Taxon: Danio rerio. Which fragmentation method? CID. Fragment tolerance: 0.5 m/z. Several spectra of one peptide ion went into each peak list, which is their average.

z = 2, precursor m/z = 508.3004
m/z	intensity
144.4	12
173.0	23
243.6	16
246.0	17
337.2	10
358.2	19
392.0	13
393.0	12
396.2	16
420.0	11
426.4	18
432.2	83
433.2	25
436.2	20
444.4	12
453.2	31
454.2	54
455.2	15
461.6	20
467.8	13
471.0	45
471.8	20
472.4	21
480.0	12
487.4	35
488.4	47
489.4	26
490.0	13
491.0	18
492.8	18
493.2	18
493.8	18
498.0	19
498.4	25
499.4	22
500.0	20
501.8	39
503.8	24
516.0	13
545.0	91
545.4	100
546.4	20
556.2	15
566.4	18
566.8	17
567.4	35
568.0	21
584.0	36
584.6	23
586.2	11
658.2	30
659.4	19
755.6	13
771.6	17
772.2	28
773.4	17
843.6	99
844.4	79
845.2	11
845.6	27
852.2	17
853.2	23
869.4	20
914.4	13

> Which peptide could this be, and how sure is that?
* TAANIIWVK (near certain)

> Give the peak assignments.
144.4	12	unknown
173.0	23	b2
243.6	16	unknown
246.0	17	y2
337.2	10	unknown
358.2	19	b4
392.0	13	unknown
393.0	12	unknown
396.2	16	unknown
420.0	11	unknown
426.4	18	unknown
432.2	83	y3
433.2	25	y3+i
436.2	20	unknown
444.4	12	unknown
453.2	31	unknown
454.2	54	unknown
455.2	15	unknown
461.6	20	unknown
467.8	13	unknown
471.0	45	b5
471.8	20	unknown
472.4	21	unknown
480.0	12	unknown
487.4	35	unknown
488.4	47	unknown
489.4	26	unknown
490.0	13	unknown
491.0	18	unknown
492.8	18	unknown
493.2	18	unknown
493.8	18	unknown
498.0	19	unknown
498.4	25	unknown
499.4	22	unknown
500.0	20	unknown
501.8	39	unknown
503.8	24	unknown
516.0	13	unknown
545.0	91	unknown
545.4	100	y4
546.4	20	y4+i
556.2	15	unknown
566.4	18	unknown
566.8	17	unknown
567.4	35	unknown
568.0	21	unknown
584.0	36	b6
584.6	23	unknown
586.2	11	unknown
658.2	30	y5
659.4	19	unknown
755.6	13	unknown
771.6	17	unknown
772.2	28	y6
773.4	17	unknown
843.6	99	y7
844.4	79	unknown
845.2	11	unknown
845.6	27	unknown
852.2	17	unknown
853.2	23	unknown
869.4	20	b8
914.4	13	y8

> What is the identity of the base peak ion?
The annotation at m/z 545.4 is y4, which stands for the last 4 residues (IWVK), charge 1+.

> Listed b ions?
b2, b4, b5, b6 and b8.